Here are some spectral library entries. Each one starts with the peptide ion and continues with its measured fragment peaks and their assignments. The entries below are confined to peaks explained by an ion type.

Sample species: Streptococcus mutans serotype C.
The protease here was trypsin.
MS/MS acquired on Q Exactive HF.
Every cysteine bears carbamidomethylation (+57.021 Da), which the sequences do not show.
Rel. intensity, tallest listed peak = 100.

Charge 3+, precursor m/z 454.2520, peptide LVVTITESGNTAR
(102.055 41.3) E immonium
(145.061 3.5) SG internal
(158.093 9.3) y1-NH3
(173.128 19.5) VT-CO internal
(175.119 31.6) y1
(183.113 8.3) VT-H2O internal
(185.165 86.0) a2
(187.144 30.1) TI-CO internal
(197.129 10.7) TI-H2O internal
(199.144 3.1) VV internal
(201.124 25.9) VT internal
(203.103 11.8) TE-CO internal
(213.085 6.1) TE-H2O internal
(213.160 64.4) b2
(215.139 13.9) TI internal
(229.131 3.5) y2-NH3
(231.098 9.0) TE internal
(246.156 14.1) y2
(282.181 9.7) VVT-H2O internal
(296.196 17.3) VTI-H2O internal
(298.178 10.1) TIT-H2O internal
(300.192 3.9) VVT internal
(312.228 10.5) b3
(314.205 4.5) VTI internal
(316.189 3.9) TIT internal
(347.204 16.2) y3
(395.264 27.8) b4-H2O
(413.277 18.5) b4
(415.254 3.5) VTIT internal
(444.222 13.5) y4-NH3
(461.246 28.9) y4
(501.241 11.0) y5-NH3
(508.350 8.7) b5-H2O
(518.267 56.0) y5
(587.288 4.3) y6-H2O
(588.279 11.8) y6-NH3
(605.299 100.0) y6
(716.329 18.6) y7-H2O
(734.342 36.3) y7
(817.373 14.9) y8-H2O
(835.389 32.8) y8
(948.466 8.1) y9
(1049.520 3.3) y10
Chance of being right: 0.99

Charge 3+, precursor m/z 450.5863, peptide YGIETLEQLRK
(102.055 22.7) E immonium
(112.087 3.7) R-NH3 immonium
(129.103 30.4) y1-H2O
(130.086 12.3) y1-NH3
(136.076 100.0) Y immonium
(147.113 21.0) y1
(221.092 3.0) b2
(393.742 4.3) y6^2
(416.299 4.4) y3
(499.785 4.3) y8-H2O^2
(508.786 5.3) y8^2
(526.343 3.0) y4-H2O
(544.357 13.2) y4
(593.842 5.5) y10^2
(655.383 9.6) y5-H2O
(673.401 18.7) y5
(786.471 10.0) y6
(887.524 14.7) y7
(1016.567 10.5) y8
Chance of being right: 0.99

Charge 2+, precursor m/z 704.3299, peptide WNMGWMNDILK
(104.053 8.0) M immonium
(129.102 43.7) y1-H2O
(130.086 11.0) y1-NH3
(147.113 25.7) y1
(159.091 100.0) W immonium
(201.123 11.0) DI-CO internal
(229.119 19.0) DI internal
(260.197 6.7) y2
(284.103 51.5) b2-NH3
(301.129 30.6) b2
(343.161 7.5) NDI internal
(361.118 10.4) MND internal
(602.349 9.3) y5
(733.398 17.7) y6
(919.474 7.8) y7
(976.493 36.0) y8
(1221.579 8.0) y10
Chance of being right: 0.99